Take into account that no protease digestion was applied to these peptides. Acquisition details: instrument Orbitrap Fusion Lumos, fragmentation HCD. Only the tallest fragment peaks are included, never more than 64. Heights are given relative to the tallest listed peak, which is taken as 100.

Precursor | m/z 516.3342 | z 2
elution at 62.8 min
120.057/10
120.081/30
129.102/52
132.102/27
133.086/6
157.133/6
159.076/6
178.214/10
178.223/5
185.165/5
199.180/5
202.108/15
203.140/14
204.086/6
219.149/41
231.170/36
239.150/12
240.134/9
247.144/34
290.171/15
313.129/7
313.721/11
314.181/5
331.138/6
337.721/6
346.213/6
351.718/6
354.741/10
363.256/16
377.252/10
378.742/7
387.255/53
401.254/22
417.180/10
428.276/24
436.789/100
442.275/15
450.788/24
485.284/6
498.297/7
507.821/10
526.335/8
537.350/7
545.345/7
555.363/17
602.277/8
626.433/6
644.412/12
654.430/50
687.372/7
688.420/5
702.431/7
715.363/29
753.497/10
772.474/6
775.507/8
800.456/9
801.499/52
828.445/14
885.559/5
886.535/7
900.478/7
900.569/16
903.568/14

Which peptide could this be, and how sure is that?
KQGKIVFVL [99%]

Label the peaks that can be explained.
120.081 is imm(F), 132.102 is y1, 231.170 is y2, 239.150 is b2-H2O, 240.134 is b2-NH3, 314.181 is b3, 346.213 is VFV internal, 401.254 is b7 2+, 442.275 is b4, 450.788 is b8 2+, 507.821 is precursor-NH3 2+, 537.350 is b5-H2O, 555.363 is b5, 626.433 is a6, 654.430 is b6, 775.507 is y7, 801.499 is b7, 886.535 is y8-NH3, 900.569 is b8, 903.568 is y8

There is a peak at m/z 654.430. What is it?
The peak at m/z 654.430 belongs to b6, i.e. the first 6 residues (KQGKIV), charge 1+.

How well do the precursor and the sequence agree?
Expected m/z 516.3342; deviation -0.1 ppm.

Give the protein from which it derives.
4-hydroxyphenylpyruvate dioxygenase (HPD, P32754), residues 63 to 71.